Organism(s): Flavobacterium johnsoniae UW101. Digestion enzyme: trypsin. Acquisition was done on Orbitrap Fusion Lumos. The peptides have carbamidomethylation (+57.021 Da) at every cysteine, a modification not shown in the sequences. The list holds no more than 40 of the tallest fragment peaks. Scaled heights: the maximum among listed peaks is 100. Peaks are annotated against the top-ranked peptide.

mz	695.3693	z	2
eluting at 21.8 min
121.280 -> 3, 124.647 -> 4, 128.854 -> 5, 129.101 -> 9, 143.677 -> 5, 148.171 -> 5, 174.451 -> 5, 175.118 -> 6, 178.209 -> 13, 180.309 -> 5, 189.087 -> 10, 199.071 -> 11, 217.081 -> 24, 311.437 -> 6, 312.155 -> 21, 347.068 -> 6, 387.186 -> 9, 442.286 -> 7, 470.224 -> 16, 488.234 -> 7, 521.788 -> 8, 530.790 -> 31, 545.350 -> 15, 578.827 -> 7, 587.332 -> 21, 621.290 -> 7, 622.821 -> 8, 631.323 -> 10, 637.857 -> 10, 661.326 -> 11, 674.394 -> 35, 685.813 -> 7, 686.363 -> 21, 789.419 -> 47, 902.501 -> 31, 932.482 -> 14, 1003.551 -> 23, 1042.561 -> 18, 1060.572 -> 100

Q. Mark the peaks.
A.
545.350 y5
674.394 y6 +E
789.419 y7 +D
902.501 y8 +I
1003.551 y9 +T
1060.572 y10 +G
530.790 y10^2
587.332 y11^2 +I
637.857 y12^2 +T
217.081 b2 +DT
387.186 b4 +IG
488.234 b5 +T
129.101 y1-18
1042.561 y10-18
521.788 y10-18^2
199.071 b2-18
312.155 b3-18
470.224 b5-18
189.087 a2
686.363 p-18^2

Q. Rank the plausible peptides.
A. DTIGTIDEGGKRK, 99%